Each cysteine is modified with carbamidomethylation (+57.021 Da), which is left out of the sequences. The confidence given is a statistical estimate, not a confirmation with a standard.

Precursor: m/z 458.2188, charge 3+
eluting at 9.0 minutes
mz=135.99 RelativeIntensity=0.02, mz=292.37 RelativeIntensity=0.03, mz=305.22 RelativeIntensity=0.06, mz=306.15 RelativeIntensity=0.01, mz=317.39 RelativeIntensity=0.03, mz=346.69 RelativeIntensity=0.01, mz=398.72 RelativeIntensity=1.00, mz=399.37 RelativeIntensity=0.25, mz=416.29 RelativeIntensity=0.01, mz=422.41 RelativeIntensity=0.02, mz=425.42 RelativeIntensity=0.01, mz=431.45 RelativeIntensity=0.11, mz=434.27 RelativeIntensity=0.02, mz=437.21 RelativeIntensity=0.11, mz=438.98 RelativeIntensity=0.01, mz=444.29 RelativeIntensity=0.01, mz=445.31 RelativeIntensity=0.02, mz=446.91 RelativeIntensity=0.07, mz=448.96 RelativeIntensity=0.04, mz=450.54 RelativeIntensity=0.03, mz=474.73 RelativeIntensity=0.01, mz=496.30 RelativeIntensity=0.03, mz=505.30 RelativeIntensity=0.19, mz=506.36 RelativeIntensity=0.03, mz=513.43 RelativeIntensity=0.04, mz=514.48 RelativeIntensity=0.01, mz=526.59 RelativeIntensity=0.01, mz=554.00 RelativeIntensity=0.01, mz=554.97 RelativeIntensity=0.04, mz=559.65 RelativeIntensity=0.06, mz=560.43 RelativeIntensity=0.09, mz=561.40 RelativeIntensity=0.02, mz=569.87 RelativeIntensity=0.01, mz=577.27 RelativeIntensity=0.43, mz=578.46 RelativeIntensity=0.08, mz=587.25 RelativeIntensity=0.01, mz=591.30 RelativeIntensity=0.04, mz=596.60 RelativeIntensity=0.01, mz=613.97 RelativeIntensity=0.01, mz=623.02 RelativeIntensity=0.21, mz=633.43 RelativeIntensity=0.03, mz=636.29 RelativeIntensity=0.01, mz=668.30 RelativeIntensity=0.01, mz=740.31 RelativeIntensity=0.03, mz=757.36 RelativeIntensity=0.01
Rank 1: KAM[Oxidation]DDYKAETGK, probability 0.99
Modifications: oxidation on M3
Chemical formula: C57H93N15O22S
Monoisotopic mass: 1371.6340 Da
Intensity explained: 63%
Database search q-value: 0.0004
Protein's organism: Anaerotignum neopropionicum
Precursor neutral mass: 1371.635 Da
Stretches of unproven order: A2-D5, A8-E9, T10-K12
Matched peaks:
* 305.22 = y3 +TGK
* 505.30 = y5 +AE
* 633.43 = y6 +K
* 317.39 = y6²⁺
* 398.72 = y7²⁺ +Y
* 623.02 = y11²⁺
* 577.27 = b5
* 740.31 = b6 +Y
* 506.36 = y5 isotope
* 578.46 = b5 isotope

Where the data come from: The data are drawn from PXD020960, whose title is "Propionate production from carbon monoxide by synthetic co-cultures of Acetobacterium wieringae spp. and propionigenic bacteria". Organisms in this study: Acetobacterium wieringae and Anaerotignum neopropionicum DSM 3847. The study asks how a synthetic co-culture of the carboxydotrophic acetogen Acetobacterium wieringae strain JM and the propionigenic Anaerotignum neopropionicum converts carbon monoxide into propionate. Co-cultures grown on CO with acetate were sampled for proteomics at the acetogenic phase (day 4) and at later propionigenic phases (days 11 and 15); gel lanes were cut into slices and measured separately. Sample conditions: strain: Acetobacterium wieringae strain JM + Anaerotignum neopropionicum DSM 3847; material: cell pellet; treatment: carbon monoxide with 20 mM acetate; medium: basal medium with 1 mM formate, 0.1 g/L yeast extract, 20 mM acetate, CO/N2/CO2 (50:30:20) headspace; time: day 15; extract: SDS lysate, in-gel trypsin digest; fraction: gel slice 2. For digestion, trypsin was used. Which instrument and fragmentation? LTQ Orbitrap and CID. Fragment m/z values are accurate only to about 0.5.